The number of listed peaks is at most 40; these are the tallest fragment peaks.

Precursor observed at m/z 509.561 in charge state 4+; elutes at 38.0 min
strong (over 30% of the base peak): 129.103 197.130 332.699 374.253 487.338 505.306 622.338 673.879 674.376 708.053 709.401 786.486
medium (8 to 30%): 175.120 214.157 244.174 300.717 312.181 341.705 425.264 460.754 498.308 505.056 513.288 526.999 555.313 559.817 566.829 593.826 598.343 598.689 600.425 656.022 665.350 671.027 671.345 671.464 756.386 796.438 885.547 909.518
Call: QLSQLRPDVLVDAILAKR (confident, 99%)
Chemical formula: C90H159N27O26
Calculated monoisotopic mass: 2034.1950 Da
Intensity explained: 52%
Bonds covered: 9 of 17
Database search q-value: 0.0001
Source protein: Selenium-dependent molybdenum hydroxylase system protein, YqeB (DEACI_0991, A0A8S0W765)
Position in protein: 349-366
Organism: Acididesulfobacillus acetoxydans
Order not fixed by the main ion series: Q1-L2, S3-Q4, L5-L10, A16-K17
Peak identities:
175.12  y1 +R
374.25  y3 +AK
487.34  y4 +L
244.17  y4^2+
600.43  y5 +I
300.72  y5^2+
671.46  y6 +A
786.49  y7 +D
885.55  y8 +V
527.00  y14^3+
598.69  y16^3+ +SQ
709.40  b6-NH3
460.75  b8-H2O^2+
566.83  b10-H2O^2+
673.88  b12-H2O^2+
674.38  b12-NH3^2+
214.16  a2
505.06  p-H2O^4+
505.31  p-NH3^4+

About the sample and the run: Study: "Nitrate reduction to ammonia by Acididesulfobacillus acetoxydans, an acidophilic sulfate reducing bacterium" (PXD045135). This sample is of Acididesulfobacillus acetoxydans origin. Sample details: strain: DSM 29876; material: cells; medium: anoxic basal medium with glycerol and yeast extract; time: mid-exponential phase; treatment: sulfate as electron acceptor (20 mM sulfate). Protease used: trypsin. Instrument: Orbitrap Exploris 480 (fragmentation by HCD).